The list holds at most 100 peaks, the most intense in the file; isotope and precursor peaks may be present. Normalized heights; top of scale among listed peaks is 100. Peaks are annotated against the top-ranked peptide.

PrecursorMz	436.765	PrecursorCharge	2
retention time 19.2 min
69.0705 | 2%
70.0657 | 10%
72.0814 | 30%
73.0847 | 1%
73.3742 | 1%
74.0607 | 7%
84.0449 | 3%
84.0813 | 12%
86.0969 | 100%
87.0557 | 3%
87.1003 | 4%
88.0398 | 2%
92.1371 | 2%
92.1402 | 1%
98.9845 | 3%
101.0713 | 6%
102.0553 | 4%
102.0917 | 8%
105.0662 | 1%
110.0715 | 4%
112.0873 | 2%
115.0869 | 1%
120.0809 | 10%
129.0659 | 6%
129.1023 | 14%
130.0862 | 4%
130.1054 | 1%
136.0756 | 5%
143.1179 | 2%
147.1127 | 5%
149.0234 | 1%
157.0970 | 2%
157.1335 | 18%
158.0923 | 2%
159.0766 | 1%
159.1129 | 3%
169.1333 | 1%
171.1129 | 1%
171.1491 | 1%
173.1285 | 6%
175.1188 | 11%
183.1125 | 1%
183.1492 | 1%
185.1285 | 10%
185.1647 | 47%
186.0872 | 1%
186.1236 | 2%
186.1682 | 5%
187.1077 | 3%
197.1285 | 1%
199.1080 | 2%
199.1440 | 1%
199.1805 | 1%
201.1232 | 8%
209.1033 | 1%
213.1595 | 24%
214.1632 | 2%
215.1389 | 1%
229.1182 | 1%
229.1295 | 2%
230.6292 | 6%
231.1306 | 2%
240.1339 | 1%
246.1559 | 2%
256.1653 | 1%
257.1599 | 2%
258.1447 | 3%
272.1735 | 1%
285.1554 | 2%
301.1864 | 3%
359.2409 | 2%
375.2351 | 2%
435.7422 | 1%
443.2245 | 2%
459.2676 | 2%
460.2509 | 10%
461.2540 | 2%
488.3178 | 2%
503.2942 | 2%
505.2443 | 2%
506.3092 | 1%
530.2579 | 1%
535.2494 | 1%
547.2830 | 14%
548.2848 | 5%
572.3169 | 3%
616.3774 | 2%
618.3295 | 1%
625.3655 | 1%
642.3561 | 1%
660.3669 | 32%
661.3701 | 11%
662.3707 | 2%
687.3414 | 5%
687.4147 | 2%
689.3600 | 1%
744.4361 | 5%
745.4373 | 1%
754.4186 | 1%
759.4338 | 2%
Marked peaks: 175.1188 y1+, 460.2509 y4+, 230.6292 y4++, 547.2830 y5+, 660.3669 y6+, 759.4338 y7+, 213.1595 b2+, 158.0923 y1-NH3+, 443.2245 y4-NH3+, 530.2579 y5-NH3+, 642.3561 y6-H2O+, 185.1647 a2+, 171.1129 int PT-CO, 173.1285 int IS-CO, 183.1125 int IS-H2O, 199.1080 int PT, 201.1232 int IS, 70.0657 imm. P, 72.0814 imm. V, 74.0607 imm. T, 86.0969 imm. L/I, 112.0873 imm. R-NH3, 73.0847 imm. V M+1, 87.1003 imm. L/I M+1, 186.1682 a2+ M+1, 214.1632 b2+ M+1, 231.1306 y4++ M+1, 461.2540 y4+ M+1, 548.2848 y5+ M+1, 661.3701 y6+ M+1, 662.3707 y6+ M+2
Sequence: IVISPTSR (fairly high, 95%)
Mods: none
Theoretical neutral mass: 871.5127 Da
Explained intensity: 63%
Bonds covered: 5 of 7
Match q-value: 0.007
Taxon: Methanothermobacter thermautotrophicus
Precursor neutral mass: 871.515 Da
Residues the ladder does not order: P5-S7

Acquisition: Sample conditions: organism: SEM1b microbial consortium (Ruminiclostridium thermocellum, Coprothermobacter proteolyticus, Methanothermobacter thermautotrophicus and others); material: cells from culture; medium: spruce cellulose medium; time: 23 h. The proteins had been digested by trypsin. Run on Q Exactive, fragmented with HCD.